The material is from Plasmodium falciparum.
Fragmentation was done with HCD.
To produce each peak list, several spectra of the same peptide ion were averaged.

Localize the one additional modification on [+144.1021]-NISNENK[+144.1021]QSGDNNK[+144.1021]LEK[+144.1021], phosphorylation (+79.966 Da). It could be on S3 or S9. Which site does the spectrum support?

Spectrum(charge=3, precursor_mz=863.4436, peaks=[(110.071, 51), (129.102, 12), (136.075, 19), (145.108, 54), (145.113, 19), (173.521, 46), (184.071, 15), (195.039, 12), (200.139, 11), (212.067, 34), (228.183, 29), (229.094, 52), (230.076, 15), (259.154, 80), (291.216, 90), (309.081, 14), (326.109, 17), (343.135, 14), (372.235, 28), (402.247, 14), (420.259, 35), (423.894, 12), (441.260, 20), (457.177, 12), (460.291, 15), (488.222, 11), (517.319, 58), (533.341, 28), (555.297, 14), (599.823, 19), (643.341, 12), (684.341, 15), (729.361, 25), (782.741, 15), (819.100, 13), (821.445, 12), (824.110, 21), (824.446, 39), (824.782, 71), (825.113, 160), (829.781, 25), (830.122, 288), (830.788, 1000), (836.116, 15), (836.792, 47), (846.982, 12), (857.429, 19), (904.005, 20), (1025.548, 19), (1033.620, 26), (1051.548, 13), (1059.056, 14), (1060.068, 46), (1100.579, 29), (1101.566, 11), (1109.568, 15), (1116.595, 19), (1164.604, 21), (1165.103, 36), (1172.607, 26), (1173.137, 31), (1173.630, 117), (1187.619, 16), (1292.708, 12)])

[+144.1021]-NIS[+79.9663]NENK[+144.1021]QSGDNNK[+144.1021]LEK[+144.1021], with S3 as the site. A modification at S3 accounts for y12++ at 904.005, y14++ at 1025.548 and y9 at 1292.708, whereas one at S9 does not.

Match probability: 99%
Peaks accounted for: cleaved tag (145.108); int. NN (229.094); int. DN (230.076); b1 (259.154); y1 (291.216); b2 (372.235); y2-H2O (402.247); y2 (420.259); b3-H3PO4 (441.260); y5++ (460.291); y6++ (517.319); y3 (533.341); b4-H3PO4 (555.297); b8-H3PO4++ (599.823); b9-H3PO4++ (643.341); b5-H3PO4 (684.341); b11-H3PO4++ (729.361); parent-H3PO4+++ (830.788); y11++ (846.982); parent-H2O+++ (857.429); y12++ (904.005); y14++ (1025.548); y6 (1033.620); y15-H3PO4++ (1060.068); b16-H3PO4++ (1100.579); y16-H3PO4++ (1116.595); y9 (1292.708)